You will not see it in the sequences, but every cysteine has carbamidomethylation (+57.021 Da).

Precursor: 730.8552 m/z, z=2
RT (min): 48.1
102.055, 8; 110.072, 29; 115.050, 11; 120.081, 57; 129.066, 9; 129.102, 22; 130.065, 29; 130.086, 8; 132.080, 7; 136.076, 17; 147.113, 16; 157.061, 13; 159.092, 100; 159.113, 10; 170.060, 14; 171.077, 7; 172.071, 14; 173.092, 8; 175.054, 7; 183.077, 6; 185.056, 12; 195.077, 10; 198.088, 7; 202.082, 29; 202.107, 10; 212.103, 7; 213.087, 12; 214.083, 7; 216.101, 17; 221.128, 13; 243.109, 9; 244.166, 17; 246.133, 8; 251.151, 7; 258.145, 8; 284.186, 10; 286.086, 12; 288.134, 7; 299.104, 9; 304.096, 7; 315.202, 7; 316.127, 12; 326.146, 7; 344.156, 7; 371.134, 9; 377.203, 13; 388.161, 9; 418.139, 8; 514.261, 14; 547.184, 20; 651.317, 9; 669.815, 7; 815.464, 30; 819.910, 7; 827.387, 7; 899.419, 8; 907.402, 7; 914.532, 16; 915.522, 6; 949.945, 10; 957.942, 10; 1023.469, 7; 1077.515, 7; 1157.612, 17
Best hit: [+42.0106]-CTGGEVGATSALAPK
Chance of being right: 0.85
Other possibilities: none found
PTMs: acetylation on the N-terminus | Chemical formula: C60H101N17O23S | Theoretical neutral mass: 1459.6977 Da | Cleavages seen: 7 of 14 | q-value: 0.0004 | Protein's organism: Mus musculus | Measured neutral mass: 1459.696 Da | Stretches of unproven order: C1-T2, G7-L12
Peak identities:
m/z 102.06: E immonium
m/z 129.10: y1-H2O
m/z 130.09: y1-NH3
m/z 147.11: y1
m/z 175.05: a1
m/z 244.17: y2
m/z 286.09: b2-H2O
m/z 304.10: b2
m/z 315.20: y3
m/z 418.14: b4
m/z 547.18: b5
m/z 815.46: y9
m/z 914.53: y10
m/z 1157.61: y13

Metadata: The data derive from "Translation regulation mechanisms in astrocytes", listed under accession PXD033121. Sample species: Mus musculus. Protease: trypsin. The instrument was Q Exactive HF, and the fragmentation method was HCD.